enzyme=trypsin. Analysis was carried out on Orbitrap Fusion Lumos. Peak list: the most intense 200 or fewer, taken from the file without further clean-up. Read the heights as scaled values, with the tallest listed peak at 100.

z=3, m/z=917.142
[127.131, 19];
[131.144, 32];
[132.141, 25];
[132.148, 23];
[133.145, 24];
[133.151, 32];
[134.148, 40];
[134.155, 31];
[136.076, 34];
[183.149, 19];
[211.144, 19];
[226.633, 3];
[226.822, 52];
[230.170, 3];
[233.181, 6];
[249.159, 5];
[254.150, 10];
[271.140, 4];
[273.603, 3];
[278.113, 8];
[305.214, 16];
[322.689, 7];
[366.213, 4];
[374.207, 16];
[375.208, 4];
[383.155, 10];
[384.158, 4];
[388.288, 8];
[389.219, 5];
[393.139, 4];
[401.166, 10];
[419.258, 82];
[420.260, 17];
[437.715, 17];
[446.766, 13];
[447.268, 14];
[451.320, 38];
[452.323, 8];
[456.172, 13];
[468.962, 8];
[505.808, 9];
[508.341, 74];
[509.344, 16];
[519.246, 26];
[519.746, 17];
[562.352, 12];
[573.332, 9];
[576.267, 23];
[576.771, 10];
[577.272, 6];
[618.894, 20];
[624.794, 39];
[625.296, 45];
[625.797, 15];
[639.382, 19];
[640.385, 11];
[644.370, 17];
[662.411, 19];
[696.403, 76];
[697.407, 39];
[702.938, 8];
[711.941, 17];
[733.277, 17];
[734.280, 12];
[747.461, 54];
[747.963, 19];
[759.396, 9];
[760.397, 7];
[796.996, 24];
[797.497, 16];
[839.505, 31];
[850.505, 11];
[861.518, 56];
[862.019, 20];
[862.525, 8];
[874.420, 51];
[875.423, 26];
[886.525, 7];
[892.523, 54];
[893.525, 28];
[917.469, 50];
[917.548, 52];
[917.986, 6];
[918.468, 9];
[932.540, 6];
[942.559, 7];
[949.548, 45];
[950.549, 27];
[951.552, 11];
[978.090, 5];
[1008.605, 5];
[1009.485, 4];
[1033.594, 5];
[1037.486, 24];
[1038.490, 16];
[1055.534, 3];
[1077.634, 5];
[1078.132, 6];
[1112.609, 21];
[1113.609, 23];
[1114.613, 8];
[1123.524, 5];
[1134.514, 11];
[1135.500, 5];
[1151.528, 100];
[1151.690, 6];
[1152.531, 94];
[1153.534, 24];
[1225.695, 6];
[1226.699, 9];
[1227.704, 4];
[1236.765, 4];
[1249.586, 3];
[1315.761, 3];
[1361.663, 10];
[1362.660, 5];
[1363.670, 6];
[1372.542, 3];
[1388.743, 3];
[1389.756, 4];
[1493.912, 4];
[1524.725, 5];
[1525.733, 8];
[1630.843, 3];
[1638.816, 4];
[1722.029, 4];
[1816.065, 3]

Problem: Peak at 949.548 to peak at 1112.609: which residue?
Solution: The peaks are 163.061 apart, matching tyrosine (Y) with residue mass 163.063.

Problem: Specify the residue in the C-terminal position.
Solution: Lysine (K).

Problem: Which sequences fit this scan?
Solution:
1. [TMTpro]-NPGADDYNPLYIYGPVGMGK[TMTpro], 0.99

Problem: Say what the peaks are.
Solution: 1151.528 -> b8+ | 1152.531 -> b8+ isotope | 419.258 -> b1+ | 696.403 -> y4+ | 508.341 -> y2+ | 892.523 -> y6+ | 874.420 -> b6+ | 949.548 -> y7+ | 134.148 -> reporter | 697.407 -> y4+ isotope | 451.320 -> y1+ | 136.076 -> imm(Y) | 133.151 -> reporter | 131.144 -> reporter | 134.155 -> reporter | 893.525 -> y6+ isotope | 950.549 -> y7+ isotope | 875.423 -> b6+ isotope | 132.141 -> reporter | 1153.534 -> b8+ 2nd isotope | 1037.486 -> b7+ | 133.145 -> reporter | 132.148 -> reporter | 1113.609 -> y8+ isotope | 1112.609 -> y8+ | 127.131 -> reporter | 183.149 -> PL-CO internal | 211.144 -> PL internal | 639.382 -> y3+ | 420.260 -> b1+ isotope | 644.370 -> b4+ | 1038.490 -> b7+ isotope | 374.207 -> PLY internal | 305.214 -> tag ion | 509.344 -> y2+ isotope | 447.268 -> y6++ isotope | 446.766 -> y6++ | 456.172 -> PGADD internal | 640.385 -> y3+ isotope | 951.552 -> y7+ 2nd isotope | 1361.663 -> b10+ | 254.150 -> GPV internal | 573.332 -> b3+ | 759.396 -> b5+ | 1226.699 -> y9+ isotope | 452.323 -> y1+ isotope | 1525.733 -> b11+ isotope | 1114.613 -> y8+ 2nd isotope | 278.113 -> YN internal | 760.397 -> b5+ isotope | 1225.695 -> y9+ | 1363.670 -> b10+ 2nd isotope | 1524.725 -> b11+ | 1362.660 -> b10+ isotope | 1227.704 -> y9+ 2nd isotope | 1389.756 -> y10+ isotope | 1009.485 -> a7+ | 393.139 -> DYN internal | 375.208 -> PLY internal isotope | 1388.743 -> y10+

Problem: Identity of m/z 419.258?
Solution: The ion b1+ gives the peak at m/z 419.258; it corresponds to the first residue (N), charge 1+.

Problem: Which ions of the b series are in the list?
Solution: b1, b3, b4, b5, b6, b7, b8, b10 and b11.

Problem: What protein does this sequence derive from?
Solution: Chromosomal replication initiator protein DnaA (dnaA, Q6MRS1), residues 160 to 179.

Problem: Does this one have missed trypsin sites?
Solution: No site was missed.